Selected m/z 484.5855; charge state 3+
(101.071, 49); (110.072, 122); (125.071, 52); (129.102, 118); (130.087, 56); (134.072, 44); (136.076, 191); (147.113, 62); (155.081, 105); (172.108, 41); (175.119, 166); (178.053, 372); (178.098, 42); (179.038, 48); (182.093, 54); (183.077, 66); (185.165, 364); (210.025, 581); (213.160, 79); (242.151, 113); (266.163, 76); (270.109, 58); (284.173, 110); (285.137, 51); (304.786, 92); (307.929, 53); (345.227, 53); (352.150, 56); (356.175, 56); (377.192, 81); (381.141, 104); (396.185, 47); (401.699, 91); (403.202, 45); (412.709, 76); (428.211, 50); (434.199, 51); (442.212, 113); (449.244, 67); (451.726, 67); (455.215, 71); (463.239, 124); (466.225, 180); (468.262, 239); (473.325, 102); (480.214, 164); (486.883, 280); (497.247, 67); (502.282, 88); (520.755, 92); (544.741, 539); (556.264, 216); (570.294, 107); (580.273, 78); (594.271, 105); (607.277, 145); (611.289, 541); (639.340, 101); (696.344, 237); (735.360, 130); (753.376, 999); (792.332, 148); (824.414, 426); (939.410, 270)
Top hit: VLQADTAGGHAFHK, probability 99%
Modified residues: none | Calculated mass: 1450.7317 Da | Mass error: +2.0 ppm | Explained intensity: 43% | Cleavages seen: 11 of 13 | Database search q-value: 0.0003 | Protein match: Succinate dehydrogenase [ubiquinone] cytochrome b small subunit (A0A1Q2XCW7) | Protein positions: 4-17 | Stretches of unproven order: V1-L2, A11-F12
Fragment annotation: {"imm(Q)": 101.071, "imm(H)": 110.072, "y1-H2O": 129.102, "y1-NH3": 130.087, "y1": 147.113, "a2": 185.165, "b2": 213.160, "y2-H2O": 266.163, "y2": 284.173, "internal-HAF": 356.175, "y7++": 377.192, "y8++": 412.709, "internal-LQAD": 428.211, "y9++": 463.239, "y4": 502.282, "y10++": 520.755, "y11++": 556.264, "y12-H2O++": 611.289, "y5": 639.340, "y6": 696.344, "y7": 753.376, "y8": 824.414}

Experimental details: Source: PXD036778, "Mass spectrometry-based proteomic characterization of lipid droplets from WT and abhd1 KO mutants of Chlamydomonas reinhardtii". Sample species: Chlamydomonas reinhardtii. Experimental condition: material: isolated lipid droplets; treatment: nitrogen starvation; genotype: abhd1-2 knockout. The digest was prepared with trypsin. Data acquired on Q Exactive HF.